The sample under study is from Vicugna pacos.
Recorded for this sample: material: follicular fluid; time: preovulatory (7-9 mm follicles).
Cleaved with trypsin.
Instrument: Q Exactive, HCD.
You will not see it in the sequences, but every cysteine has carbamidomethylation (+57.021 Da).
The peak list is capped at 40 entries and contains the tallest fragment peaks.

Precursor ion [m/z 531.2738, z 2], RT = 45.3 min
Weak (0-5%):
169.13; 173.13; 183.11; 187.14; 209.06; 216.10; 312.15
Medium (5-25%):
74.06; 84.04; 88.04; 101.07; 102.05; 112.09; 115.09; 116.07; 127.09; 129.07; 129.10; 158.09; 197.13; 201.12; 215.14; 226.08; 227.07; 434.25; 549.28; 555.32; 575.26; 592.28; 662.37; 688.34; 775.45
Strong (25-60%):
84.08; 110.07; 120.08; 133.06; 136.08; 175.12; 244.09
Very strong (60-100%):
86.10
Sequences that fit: no reliable match
Measured neutral mass: 1060.533 Da